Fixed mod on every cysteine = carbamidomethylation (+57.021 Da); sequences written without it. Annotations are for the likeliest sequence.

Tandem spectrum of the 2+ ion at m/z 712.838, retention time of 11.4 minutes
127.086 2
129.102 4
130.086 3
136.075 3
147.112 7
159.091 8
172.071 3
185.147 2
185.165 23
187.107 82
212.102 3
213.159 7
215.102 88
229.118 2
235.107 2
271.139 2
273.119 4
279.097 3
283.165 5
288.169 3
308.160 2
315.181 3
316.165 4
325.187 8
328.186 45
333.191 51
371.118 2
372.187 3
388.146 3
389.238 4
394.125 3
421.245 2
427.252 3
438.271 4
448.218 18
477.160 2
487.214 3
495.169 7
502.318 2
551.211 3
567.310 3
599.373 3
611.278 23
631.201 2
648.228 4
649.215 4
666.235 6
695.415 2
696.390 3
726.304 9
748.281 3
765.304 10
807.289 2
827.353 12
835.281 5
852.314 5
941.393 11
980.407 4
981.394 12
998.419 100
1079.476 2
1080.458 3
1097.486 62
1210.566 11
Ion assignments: 147.112: y1; 333.191: y2; 448.218: y3; 611.278: y4; 726.304: y5; 827.353: y6; 941.393: y7; 998.419: y8; 1097.486: y9; 1210.566: y10; 215.102: b2; 328.186: b3; 427.252: b4; 129.102: y1-H2O; 130.086: y1-NH3; 315.181: y2-H2O; 316.165: y2-NH3; 980.407: y8-H2O; 981.394: y8-NH3; 1079.476: y9-H2O; 1080.458: y9-NH3; 187.107: a2; 172.071: internal GN; 185.165: internal VI-CO; 213.159: internal VI; 271.139: internal VGN; 273.119: internal GNT; 279.097: internal DY; 372.187: internal VGNT; 388.146: internal GNTD; 394.125: internal DYD; 495.169: internal TDYD; 136.075: Y immonium; 159.091: W immonium
Interpretation: DVIVGNTDYDWK
Certainty: very high
Molecular formula: C64H93N15O22
Theoretical neutral mass: 1423.6620 Da
Intensity explained: 86%
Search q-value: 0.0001
Neutral mass: 1423.661 Da
Order taken from the database: D1-V2

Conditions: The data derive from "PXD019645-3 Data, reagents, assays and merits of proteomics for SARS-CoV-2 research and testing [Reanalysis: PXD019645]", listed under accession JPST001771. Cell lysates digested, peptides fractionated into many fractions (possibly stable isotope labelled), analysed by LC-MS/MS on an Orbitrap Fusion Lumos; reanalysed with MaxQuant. Sample conditions: material: cells. Protease used: trypsin. Mass spectrometer used: Orbitrap Fusion Lumos.